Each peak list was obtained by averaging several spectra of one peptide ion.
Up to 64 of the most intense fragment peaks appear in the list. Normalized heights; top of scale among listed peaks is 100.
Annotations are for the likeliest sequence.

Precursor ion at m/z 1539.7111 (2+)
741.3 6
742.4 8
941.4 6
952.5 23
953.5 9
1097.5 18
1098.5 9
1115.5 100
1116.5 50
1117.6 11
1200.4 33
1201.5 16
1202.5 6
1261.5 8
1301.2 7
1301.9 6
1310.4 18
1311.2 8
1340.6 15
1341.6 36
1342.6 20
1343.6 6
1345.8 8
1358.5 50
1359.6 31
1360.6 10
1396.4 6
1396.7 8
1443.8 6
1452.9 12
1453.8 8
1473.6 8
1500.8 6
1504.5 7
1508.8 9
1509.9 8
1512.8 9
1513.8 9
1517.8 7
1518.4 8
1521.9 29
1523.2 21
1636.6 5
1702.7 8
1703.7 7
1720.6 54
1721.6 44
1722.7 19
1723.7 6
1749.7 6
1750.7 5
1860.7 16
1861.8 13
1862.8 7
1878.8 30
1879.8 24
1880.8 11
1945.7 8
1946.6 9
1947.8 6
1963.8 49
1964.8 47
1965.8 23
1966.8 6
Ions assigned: 742.4 [y6]; 952.5 [y8]; 1115.5 [y9]; 1358.5 [y11]; 1473.6 [y12]; 1636.6 [y13]; 1749.7 [y14]; 1878.8 [y15]; 1261.5 [y21²⁺]; 1310.4 [y22²⁺]; 1345.8 [y23²⁺]; 1396.4 [y24²⁺]; 1200.4 [b11]; 1720.6 [b15]; 1963.8 [b17]; 1452.9 [b25²⁺]; 1097.5 [y9-H2O]; 1340.6 [y11-H2O]; 1341.6 [y11-NH3]; 1860.7 [y15-H2O]; 1301.2 [y22-H2O²⁺]; 1702.7 [b15-H2O]; 1945.7 [b17-H2O]; 953.5 [y8 isotope]; 1098.5 [y9-H2O isotope]; 1116.5 [y9 isotope]; 1201.5 [b11 isotope]; 1342.6 [y11-NH3 isotope]; 1359.6 [y11 isotope]; 1721.6 [b15 isotope]; 1750.7 [y14 isotope]; 1861.8 [y15-H2O isotope]; 1879.8 [y15 isotope]; 1946.6 [b17-H2O isotope]; 1964.8 [b17 isotope]
Sequence: WTTAPKPTMADELYDQDYPIHSVEDR, near certain
Formula: C136H200N34O46S
Calculated mass: 3077.4077 Da
Share of listed intensity explained: 74%
Protein: Glycine amidinotransferase, mitochondrial (Gatm, P50442)

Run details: In terms of species, the sample is from Rattus norvegicus. Fragmentation: CID. Expect fragment mass errors of up to 0.5 m/z.